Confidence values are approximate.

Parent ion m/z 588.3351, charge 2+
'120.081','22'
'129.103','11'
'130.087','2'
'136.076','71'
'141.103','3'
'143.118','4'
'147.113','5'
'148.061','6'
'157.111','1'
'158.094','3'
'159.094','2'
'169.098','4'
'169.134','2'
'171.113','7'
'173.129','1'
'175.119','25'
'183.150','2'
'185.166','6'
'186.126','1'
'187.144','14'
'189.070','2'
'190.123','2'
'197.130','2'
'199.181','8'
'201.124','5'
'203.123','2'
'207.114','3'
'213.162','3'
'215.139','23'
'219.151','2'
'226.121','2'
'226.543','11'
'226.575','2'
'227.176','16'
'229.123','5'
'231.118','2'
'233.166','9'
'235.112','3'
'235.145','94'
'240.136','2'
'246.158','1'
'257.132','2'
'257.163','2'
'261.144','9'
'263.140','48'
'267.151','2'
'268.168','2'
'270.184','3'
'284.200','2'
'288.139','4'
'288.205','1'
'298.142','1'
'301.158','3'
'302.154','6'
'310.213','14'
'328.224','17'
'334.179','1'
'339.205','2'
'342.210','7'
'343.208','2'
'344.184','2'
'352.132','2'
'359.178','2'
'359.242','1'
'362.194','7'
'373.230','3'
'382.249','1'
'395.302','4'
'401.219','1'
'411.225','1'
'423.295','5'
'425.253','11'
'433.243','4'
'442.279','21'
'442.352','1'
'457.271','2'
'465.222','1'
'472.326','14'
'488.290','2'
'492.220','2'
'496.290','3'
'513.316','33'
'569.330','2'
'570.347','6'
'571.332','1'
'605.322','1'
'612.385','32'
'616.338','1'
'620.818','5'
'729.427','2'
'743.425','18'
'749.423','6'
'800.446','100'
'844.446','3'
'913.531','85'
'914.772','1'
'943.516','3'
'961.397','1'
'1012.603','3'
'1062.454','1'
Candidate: YVIGMVAPAVR, 0.99
Error: +2.0 ppm
Share of listed intensity explained: 66%
Bond coverage: 8 of 10
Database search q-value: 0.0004
Protein match: Hydrogenase, Fe-only (Ferpe_0862, H9UBT3)
Protein positions: 220-230
Neutral mass: 1174.656 Da
Residues the ladder does not order: P8-V10
Marked peaks:
175.119	y1 +R
442.279	y4 +PAV
513.316	y5 +A
257.163	y5^2
612.385	y6 +V
743.425	y7 +M
800.446	y8 +G
913.531	y9 +I
457.271	y9^2
1012.603	y10 +V
263.140	b2 +YV
433.243	b4 +IG
157.111	y1-H2O
158.094	y1-NH3
425.253	y4-NH3
496.290	y5-NH3
235.145	a2
141.103	internal-AP-CO
143.118	internal-IG-CO
169.098	internal-AP
171.113	internal-IG
185.166	internal-VI-CO
189.070	internal-GM
203.123	internal-MV-CO
213.162	internal-VI
231.118	internal-MV
240.136	internal-APA
268.168	internal-VAP
270.184	internal-VIG
288.139	internal-GMV
302.154	internal-IGM
339.205	internal-VAPA
359.178	internal-GMVA
136.076	imm. Y

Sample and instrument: The material is from Fervidobacterium pennivorans DSM 9078. Sample conditions: strain: DSM 9078; genome: CP003260. Proteolysis: trypsin. Source instrument: Orbitrap Exploris 480.